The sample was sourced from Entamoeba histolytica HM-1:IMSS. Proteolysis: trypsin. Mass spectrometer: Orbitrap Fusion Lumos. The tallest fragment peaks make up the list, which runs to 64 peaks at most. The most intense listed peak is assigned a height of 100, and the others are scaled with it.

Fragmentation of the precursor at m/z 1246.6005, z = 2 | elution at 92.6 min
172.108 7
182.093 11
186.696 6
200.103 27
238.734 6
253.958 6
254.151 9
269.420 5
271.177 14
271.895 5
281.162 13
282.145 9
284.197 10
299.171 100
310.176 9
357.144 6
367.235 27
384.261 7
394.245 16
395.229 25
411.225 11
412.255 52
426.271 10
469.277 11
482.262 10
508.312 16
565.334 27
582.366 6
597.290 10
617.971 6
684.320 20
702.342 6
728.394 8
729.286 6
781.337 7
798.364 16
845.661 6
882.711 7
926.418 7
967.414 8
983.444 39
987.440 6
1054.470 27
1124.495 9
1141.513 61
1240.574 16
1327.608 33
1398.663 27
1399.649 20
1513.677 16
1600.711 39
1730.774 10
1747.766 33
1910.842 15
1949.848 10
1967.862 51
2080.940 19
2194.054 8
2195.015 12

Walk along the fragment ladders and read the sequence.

Precursor at m/z 1246.6005 and 2+, hence neutral mass 2491.186 Da.

Take water plus a proton (19.018) as the start and read the y series from the C-terminus:
y2 310.176: +291.158 = tentatively K + Y, order unknown
y3 411.225: +101.049 = T
y4 482.262: +71.037 = A
y5 597.290: +115.028 = D
y6 684.320: +87.030 = S
y7 798.364: +114.044 = N
y8 926.418: +128.054 = Q
y9 983.444: +57.026 = G
y10 1054.470: +71.026 = A
y11 1141.513: +87.043 = S
y12 1240.574: +99.061 = V
y13 1327.608: +87.034 = S
y14 1398.663: +71.055 = A
y15 1513.677: +115.014 = D
y16 1600.711: +87.034 = S
y17 1747.766: +147.055 = F
y18 1910.842: +163.076 = Y
y19 1967.862: +57.020 = G
y20 2080.940: +113.078 = L/I
The last y ion falls 411.25 short of MH+, which corresponds to residues not identified by this step

b ions read from the N-terminal end; the starting point is a proton (1.007):
b2 200.103: +199.096 = tentatively A + Q, order unknown
b3 299.171: +99.068 = V
b4 412.255: +113.084 = L/I
b6 582.366: +170.111 = tentatively A + V, or G + L/I, order unknown

Combined: <199.096>VLLGYFSDASVSAGQNSDAT<291.158>. These steps give only the mass of each gap. Read L as L or I.

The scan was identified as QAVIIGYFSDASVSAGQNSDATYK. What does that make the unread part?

The gap of 199.096 is QA, calculated 199.096.
The gap of 291.158 is YK, calculated 291.158.
Peptide mass: 2491.187 Da (calculated).

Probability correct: 0.99
Fragment assignments: a2 = 172.11, b2-H2O = 182.09, b2 = 200.10, a3 = 271.18, b3-H2O = 281.16, b3-NH3 = 282.15, int. AVI = 284.20, b3 = 299.17, y2 = 310.18, a4 = 384.26, b4-H2O = 394.25, b4-NH3 = 395.23, y3 = 411.23, b4 = 412.26, y4 = 482.26, b5-NH3 = 508.31, b6-NH3 = 565.33, b6 = 582.37, y5 = 597.29, y6 = 684.32, b7-NH3 = 728.39, y7-NH3 = 781.34, y7 = 798.36, y8 = 926.42, y9 = 983.44, y10 = 1054.47, y11-NH3 = 1124.50, y11 = 1141.51, y12 = 1240.57, y13 = 1327.61, y14 = 1398.66, y15 = 1513.68, y16 = 1600.71, y17 = 1747.77, y18 = 1910.84, y19-H2O = 1949.85, y19 = 1967.86, y20 = 2080.94, y21 = 2194.05